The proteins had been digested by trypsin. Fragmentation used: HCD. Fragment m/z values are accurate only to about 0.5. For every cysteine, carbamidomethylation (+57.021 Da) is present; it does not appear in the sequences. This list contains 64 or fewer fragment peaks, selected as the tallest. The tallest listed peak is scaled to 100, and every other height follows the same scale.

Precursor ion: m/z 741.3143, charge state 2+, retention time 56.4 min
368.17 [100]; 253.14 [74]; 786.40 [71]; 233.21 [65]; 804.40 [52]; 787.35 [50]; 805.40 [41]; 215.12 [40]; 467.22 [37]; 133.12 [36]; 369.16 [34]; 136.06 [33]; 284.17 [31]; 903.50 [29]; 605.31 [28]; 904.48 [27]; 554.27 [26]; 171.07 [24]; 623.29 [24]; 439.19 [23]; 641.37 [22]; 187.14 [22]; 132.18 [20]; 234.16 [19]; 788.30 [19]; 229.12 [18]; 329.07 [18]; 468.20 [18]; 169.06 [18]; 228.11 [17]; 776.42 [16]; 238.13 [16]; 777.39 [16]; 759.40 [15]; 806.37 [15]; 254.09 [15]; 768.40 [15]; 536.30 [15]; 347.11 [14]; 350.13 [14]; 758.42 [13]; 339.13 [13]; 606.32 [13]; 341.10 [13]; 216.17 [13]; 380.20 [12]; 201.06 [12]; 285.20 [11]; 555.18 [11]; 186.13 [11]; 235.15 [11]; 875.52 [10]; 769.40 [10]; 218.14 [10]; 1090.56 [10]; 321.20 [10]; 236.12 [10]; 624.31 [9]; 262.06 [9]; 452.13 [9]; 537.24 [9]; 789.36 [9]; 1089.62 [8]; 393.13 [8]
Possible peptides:
1. DHDVSSYVEGCTL, probability 99%
PTMs: only the fixed ones
Chemical formula: C61H92N16O25S
Explained intensity: 48%
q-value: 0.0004
Ion assignments: 132.18 y1 | 136.06 imm(Y) | 233.21 y2 | 253.14 b2 | 350.13 b3-H2O | 368.17 b3 | 369.16 b3 iso1 | 393.13 y3 | 439.19 a4 | 467.22 b4 | 536.30 b5-H2O | 554.27 b5 | 555.18 b5 iso1 | 623.29 b6-H2O | 624.31 b6-H2O iso1 | 641.37 b6 | 776.42 a7 | 786.40 b7-H2O | 804.40 b7 | 903.50 b8 | 1089.62 b10